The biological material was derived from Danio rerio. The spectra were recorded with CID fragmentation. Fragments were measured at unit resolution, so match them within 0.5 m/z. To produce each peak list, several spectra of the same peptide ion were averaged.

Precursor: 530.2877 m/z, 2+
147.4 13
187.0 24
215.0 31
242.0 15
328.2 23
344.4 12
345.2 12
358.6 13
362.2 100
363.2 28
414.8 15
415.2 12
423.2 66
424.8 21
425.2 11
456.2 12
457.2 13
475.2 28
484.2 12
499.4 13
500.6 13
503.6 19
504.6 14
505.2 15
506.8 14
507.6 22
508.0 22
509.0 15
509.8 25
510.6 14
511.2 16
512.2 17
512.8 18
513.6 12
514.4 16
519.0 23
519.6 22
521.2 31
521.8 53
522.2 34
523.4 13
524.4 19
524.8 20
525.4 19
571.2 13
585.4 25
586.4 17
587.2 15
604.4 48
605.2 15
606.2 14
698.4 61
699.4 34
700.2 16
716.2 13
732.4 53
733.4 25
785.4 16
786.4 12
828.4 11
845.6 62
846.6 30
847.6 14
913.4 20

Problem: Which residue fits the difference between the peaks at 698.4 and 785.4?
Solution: Between the peaks lies a gap of 87.0, matching serine (S), for which the residue mass is 87.0.

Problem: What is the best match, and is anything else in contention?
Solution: DVLQELSQK
Confidence: confident

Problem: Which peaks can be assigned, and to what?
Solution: 187.0 -> a(2)+ | 215.0 -> b(2)+ | 328.2 -> b(3)+ | 345.2 -> y(3)-NH3+ | 362.2 -> y(3)+ | 363.2 -> y(3)+ isotope | 423.2 -> y(7)++ | 456.2 -> b(4)+ | 475.2 -> y(4)+ | 521.2 -> precursor-H2O++ | 522.2 -> precursor-NH3++ | 585.4 -> b(5)+ | 604.4 -> y(5)+ | 698.4 -> b(6)+ | 699.4 -> b(6)+ isotope | 732.4 -> y(6)+ | 733.4 -> y(6)+ isotope | 785.4 -> b(7)+ | 845.6 -> y(7)+ | 846.6 -> y(7)+ isotope | 913.4 -> b(8)+

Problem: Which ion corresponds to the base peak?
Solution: m/z 362.2 is due to y(3)+, that is, the last 3 residues (SQK), charge 1+.